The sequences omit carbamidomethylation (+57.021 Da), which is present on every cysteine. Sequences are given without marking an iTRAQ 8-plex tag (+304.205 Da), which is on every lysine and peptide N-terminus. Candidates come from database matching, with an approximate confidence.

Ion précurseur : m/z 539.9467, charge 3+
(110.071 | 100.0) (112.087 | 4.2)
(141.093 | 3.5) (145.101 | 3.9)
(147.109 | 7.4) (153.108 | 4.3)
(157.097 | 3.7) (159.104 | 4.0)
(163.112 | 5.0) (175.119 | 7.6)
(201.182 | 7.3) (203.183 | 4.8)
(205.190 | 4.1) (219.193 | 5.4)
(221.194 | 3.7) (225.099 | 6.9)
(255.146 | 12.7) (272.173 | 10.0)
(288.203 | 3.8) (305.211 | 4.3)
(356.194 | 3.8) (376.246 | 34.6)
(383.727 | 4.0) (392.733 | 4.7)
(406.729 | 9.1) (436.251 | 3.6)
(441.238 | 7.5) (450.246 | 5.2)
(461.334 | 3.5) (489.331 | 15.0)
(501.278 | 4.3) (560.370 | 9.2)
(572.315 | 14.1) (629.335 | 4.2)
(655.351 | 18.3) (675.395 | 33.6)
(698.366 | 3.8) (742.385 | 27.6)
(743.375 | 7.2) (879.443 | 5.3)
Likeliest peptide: ALADHSM[Oxidation]AQTPR
Certainty: 0.99
Runners-up: none
Precursor error: -4.0 ppm
Explained intensity: 79%
Bond coverage: 10 of 11
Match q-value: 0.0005
Precursor neutral mass: 1616.818 Da
Order not fixed by the main ion series: Q9-T10
Assigned peaks:
(110.071 | 100.0)(imm(H)) (112.087 | 4.2)(imm(R-NH3))
(141.093 | 3.5)(unknown) (145.101 | 3.9)(unknown)
(147.109 | 7.4)(unknown) (153.108 | 4.3)(unknown)
(157.097 | 3.7)(unknown) (159.104 | 4.0)(unknown)
(163.112 | 5.0)(unknown) (175.119 | 7.6)(y1)
(201.182 | 7.3)(unknown) (203.183 | 4.8)(unknown)
(205.190 | 4.1)(unknown) (219.193 | 5.4)(unknown)
(221.194 | 3.7)(unknown) (225.099 | 6.9)(int. HS)
(255.146 | 12.7)(y2-NH3) (272.173 | 10.0)(y2)
(288.203 | 3.8)(unknown) (305.211 | 4.3)(whole tag)
(356.194 | 3.8)(y3-NH3) (376.246 | 34.6)(b1)
(383.727 | 4.0)(unknown) (392.733 | 4.7)(unknown)
(406.729 | 9.1)(b5(2+)) (436.251 | 3.6)(unknown)
(441.238 | 7.5)(b6-H2O(2+)) (450.246 | 5.2)(b6(2+))
(461.334 | 3.5)(a2) (489.331 | 15.0)(b2)
(501.278 | 4.3)(y4) (560.370 | 9.2)(b3)
(572.315 | 14.1)(y5) (629.335 | 4.2)(unknown)
(655.351 | 18.3)(y6-CH4SO) (675.395 | 33.6)(b4)
(698.366 | 3.8)(unknown) (742.385 | 27.6)(y7-CH4SO)
(743.375 | 7.2)(unknown) (879.443 | 5.3)(y8-CH4SO)

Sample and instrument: Origin (species): Capra hircus. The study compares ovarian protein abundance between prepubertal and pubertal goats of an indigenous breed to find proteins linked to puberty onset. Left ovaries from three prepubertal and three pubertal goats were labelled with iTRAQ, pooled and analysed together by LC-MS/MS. Digest: trypsin. The peptides were measured on Q Exactive HF.